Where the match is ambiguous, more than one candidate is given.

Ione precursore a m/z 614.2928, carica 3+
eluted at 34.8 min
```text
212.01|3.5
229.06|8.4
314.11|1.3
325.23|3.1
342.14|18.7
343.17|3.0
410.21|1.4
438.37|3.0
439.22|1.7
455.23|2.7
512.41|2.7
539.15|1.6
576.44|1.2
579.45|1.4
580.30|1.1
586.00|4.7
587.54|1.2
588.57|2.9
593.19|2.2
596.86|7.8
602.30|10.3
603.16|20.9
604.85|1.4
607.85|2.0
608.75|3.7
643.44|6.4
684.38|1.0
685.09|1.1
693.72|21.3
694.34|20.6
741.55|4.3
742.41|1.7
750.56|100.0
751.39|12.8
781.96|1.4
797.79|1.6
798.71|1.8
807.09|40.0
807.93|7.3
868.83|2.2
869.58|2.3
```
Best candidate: NNILTDFFHTGEYNR, probability 0.99
Formula: C82H117N23O26
Calculated mass: 1839.8540 Da
Explained intensity: 64%
Bonds covered: 6 of 14
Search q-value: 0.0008
Residues whose order the peaks leave open: T5-D6, F8-T10, G11-R15
Interpreted peaks: b2-NH3 = 212.01 | b2 = 229.06 | b3-NH3 = 325.23 | b3 = 342.14 | b4 = 455.23 | y8++ = 512.41 | y9++ = 586.00 | b10++ = 602.30 | y11++ = 693.72 | y12++ = 750.56 | y13++ = 807.09

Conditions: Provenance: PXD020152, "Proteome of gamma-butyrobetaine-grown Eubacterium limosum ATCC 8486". The sample originates from Eubacterium limosum. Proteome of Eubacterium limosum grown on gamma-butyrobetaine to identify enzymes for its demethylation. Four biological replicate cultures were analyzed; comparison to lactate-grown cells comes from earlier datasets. Digestion enzyme: trypsin. Which instrument? Orbitrap Fusion. Fragments were measured at unit resolution, so match them within 0.5 m/z.